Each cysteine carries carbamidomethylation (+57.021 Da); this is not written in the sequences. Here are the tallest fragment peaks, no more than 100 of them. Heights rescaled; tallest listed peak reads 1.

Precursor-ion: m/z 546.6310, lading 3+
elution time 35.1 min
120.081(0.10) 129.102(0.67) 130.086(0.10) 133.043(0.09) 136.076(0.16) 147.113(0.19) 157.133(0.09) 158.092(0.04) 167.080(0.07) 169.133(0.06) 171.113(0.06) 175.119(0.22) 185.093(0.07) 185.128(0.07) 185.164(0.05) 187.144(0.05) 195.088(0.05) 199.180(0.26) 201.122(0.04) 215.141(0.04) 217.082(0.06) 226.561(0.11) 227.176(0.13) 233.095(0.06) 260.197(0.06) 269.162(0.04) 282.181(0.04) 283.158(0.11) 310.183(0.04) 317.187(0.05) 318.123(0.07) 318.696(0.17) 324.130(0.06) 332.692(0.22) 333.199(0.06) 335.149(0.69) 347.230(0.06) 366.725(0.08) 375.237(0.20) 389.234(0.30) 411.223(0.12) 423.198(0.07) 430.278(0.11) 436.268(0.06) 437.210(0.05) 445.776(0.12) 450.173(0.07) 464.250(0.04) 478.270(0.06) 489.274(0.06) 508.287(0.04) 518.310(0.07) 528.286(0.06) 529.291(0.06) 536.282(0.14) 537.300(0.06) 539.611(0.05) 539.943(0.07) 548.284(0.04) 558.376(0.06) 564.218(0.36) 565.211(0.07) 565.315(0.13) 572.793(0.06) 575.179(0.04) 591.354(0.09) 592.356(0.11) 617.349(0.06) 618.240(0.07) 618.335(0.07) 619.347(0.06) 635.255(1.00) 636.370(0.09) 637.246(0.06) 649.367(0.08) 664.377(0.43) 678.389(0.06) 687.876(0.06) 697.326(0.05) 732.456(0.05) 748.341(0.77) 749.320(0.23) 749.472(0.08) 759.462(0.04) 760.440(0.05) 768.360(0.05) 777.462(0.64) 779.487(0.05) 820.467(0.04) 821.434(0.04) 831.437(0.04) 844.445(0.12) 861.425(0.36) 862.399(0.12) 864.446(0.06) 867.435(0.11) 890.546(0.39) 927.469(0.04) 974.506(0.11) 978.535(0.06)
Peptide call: KLGHEVIIIANDCR
Estimated probability: 0.99
Modifications: only the fixed ones; Share of listed intensity explained: 56%; Cleavages seen: 10 of 13; Organism: Fervidobacterium pennivorans; Observed mass: 1636.871 Da
Labelled peaks:
| m/z | ion |
|---|---|
| 133.043 | Imm-C(cam) |
| 157.133 | int. IA-28 |
| 158.092 | y1-17 |
| 171.113 | int. LG |
| 175.119 | y1 |
| 185.128 | int. IA |
| 195.088 | int. GH |
| 199.180 | int. II-28 |
| 227.176 | int. II |
| 282.181 | b3-17 |
| 283.158 | b5^2 |
| 318.123 | y2-17 |
| 324.130 | int. GHE |
| 332.692 | b6^2 |
| 335.149 | y2 |
| 389.234 | b7^2 |
| 423.198 | int. GHEV |
| 436.268 | b4 |
| 445.776 | b8^2 |
| 450.173 | y3 |
| 528.286 | y9-18^2 |
| 548.284 | b5-17 |
| 564.218 | y4 |
| 565.315 | b5 |
| 635.255 | y5 |
| 664.377 | b6 |
| 748.341 | y6 |
| 749.472 | a7 |
| 760.440 | b7-17 |
| 777.462 | b7 |
| 861.425 | y7 |
| 890.546 | b8 |
| 974.506 | y8 |

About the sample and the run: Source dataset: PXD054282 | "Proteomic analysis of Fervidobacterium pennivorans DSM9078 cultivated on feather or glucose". The sample is from Fervidobacterium pennivorans DSM 9078. The sample: strain: DSM 9078; genome: CP003260. The protease here was trypsin. Instrument: Orbitrap Exploris 480.